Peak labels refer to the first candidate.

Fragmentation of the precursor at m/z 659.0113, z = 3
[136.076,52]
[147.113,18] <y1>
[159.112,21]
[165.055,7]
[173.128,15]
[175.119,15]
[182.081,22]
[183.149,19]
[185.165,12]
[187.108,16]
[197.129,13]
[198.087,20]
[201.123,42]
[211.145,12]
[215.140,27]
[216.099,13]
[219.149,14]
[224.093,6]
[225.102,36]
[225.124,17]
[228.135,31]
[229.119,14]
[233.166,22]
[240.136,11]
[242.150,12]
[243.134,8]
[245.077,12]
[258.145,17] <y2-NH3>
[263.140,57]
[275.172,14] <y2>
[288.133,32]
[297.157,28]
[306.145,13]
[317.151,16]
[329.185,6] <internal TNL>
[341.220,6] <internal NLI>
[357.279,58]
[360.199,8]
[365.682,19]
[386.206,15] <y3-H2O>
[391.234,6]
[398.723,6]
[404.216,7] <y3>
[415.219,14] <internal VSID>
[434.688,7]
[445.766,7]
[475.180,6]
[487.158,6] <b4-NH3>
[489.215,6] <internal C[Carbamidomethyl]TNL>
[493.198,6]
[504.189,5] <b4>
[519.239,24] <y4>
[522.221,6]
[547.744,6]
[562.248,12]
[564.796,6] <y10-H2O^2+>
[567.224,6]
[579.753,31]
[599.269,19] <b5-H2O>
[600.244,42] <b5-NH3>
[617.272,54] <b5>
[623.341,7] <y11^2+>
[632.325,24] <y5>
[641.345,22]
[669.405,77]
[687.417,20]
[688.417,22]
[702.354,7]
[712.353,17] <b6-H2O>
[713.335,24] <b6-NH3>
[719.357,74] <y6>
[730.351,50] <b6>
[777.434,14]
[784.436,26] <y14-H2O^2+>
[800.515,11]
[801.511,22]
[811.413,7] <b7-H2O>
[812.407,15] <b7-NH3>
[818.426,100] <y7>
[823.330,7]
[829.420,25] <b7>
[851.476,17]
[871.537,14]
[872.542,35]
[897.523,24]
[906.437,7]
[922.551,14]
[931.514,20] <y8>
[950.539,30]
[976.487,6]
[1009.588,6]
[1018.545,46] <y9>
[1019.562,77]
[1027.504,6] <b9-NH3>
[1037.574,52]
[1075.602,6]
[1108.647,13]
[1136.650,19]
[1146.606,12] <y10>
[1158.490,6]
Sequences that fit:
- QC[Carbamidomethyl]TNLIVQSIVSIDEQK (confident, 99%)
Modified residues: carbamidomethylation on C2
Chemical formula: C83H143N23O30S
Calculated mass: 1974.0092 Da
Precursor error: +1.5 ppm
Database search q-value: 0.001
From protein: Apolipophorins (apolpp, Q9V496)
Protein's organism: Drosophila melanogaster
Precursor neutral mass: 1974.012 Da
Residues whose order the peaks leave open: Q1-N4

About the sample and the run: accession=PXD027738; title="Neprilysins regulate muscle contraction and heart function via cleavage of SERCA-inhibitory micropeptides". Sampled organism(s): Drosophila melanogaster. Recorded for this sample: material: third instar larvae; genotype: mef2-Gal4 > UAS-Nep4A::roGFP (muscle overexpression of GFP-tagged Nep4); treatment: bait: Nep4A::roGFP; extract: anti-GFP pull-down, on-bead tryptic digest. Cleavage enzyme: trypsin. The mass spectrometer was Q Exactive.